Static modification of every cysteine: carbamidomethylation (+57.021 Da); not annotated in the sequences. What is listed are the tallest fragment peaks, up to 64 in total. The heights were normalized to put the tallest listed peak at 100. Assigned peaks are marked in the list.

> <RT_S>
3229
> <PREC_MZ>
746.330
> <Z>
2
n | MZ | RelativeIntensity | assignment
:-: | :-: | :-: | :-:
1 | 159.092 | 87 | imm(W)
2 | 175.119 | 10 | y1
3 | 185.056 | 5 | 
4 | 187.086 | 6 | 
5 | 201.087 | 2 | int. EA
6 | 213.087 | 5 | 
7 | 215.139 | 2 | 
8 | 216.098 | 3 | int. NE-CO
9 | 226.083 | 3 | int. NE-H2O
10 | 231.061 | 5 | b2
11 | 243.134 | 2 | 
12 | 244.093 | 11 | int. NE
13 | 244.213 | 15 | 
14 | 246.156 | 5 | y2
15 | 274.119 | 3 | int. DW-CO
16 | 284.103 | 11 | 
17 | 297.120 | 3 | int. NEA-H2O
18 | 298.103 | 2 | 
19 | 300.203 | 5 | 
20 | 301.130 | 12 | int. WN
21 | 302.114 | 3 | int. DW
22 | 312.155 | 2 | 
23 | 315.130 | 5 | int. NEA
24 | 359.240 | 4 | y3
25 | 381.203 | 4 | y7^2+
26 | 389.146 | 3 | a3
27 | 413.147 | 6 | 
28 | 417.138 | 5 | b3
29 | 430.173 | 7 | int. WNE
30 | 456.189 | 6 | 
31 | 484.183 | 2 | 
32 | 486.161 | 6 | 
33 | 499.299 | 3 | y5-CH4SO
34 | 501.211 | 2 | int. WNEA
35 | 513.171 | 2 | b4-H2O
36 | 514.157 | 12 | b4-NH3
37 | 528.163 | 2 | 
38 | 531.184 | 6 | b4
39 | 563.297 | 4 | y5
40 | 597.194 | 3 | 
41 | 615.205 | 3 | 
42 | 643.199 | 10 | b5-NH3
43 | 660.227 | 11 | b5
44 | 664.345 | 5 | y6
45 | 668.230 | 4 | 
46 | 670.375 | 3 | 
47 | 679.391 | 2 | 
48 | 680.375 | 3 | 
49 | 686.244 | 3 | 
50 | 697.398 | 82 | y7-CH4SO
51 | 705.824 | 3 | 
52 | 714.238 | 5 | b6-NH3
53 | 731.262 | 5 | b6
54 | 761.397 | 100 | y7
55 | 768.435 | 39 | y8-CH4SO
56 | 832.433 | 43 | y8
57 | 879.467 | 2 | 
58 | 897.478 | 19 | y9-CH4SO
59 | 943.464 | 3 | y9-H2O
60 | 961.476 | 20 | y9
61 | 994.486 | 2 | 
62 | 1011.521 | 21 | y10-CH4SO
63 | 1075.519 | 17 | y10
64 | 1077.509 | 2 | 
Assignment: N[Deamidated]DWNEAPTGM[Oxidation]LAR
Certainty: very likely
Mods: deamidation on N1 and oxidation on M10
Molecular formula: C62H94N18O23S
Calculated mass: 1490.6460 Da
Intensity explained: 84%
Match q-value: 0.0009
Protein: Rho GDP exchange inhibitor, putative (EHI_147570, C4M6L6)
Protein positions: 132-144
Taxon: Entamoeba histolytica
Order taken from the database: N1-D2, G9-M10

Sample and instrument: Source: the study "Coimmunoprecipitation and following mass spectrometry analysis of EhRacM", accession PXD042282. Sample source (organism): Entamoeba histolytica HM-1:IMSS. Sample conditions: strain: HM-1:IMSS; material: trophozoites; genotype: HA-EhRacM overexpression; treatment: DSP crosslinking; medium: BIS medium; extract: anti-HA co-immunoprecipitation eluate. The digestion used trypsin. Instrument | Orbitrap Fusion Lumos.